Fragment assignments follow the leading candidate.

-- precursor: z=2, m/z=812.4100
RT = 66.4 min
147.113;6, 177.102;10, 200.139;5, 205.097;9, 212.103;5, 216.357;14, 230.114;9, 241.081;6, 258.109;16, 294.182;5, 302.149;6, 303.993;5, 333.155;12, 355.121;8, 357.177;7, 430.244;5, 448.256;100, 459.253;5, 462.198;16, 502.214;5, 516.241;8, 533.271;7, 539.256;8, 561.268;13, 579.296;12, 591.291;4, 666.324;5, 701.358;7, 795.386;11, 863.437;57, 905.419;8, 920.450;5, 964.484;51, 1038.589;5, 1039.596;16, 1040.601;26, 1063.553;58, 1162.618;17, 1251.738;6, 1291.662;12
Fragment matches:
mz,ion
539.256,y4
863.437,y7 +PNI
964.484,y8 +T
1063.553,y9 +V
1162.618,y10 +V
1291.662,y11 +E
205.097,b2 +GF
333.155,b3 +Q
462.198,b4 +E
561.268,b5 +V
701.358,y12-H2O 2+
177.102,a2
533.271,a5
212.103,int(PN)
230.114,int(QE-CO)
258.109,int(QE)
357.177,int(QEV)
Peptide call: GFQEVVTPNIYNSR
Estimated confidence: 99%
Bond coverage: 7 of 13; Taxon: Bos taurus; Observed mass: 1622.805 Da; Order taken from the database: G1-F2, P8-I10, Y11-R14

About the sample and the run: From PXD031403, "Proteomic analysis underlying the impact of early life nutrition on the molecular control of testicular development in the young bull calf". Organism of origin: Bos taurus. Digestion protease: trypsin. Mass spectrometer: Q Exactive. Fragmentation method: HCD.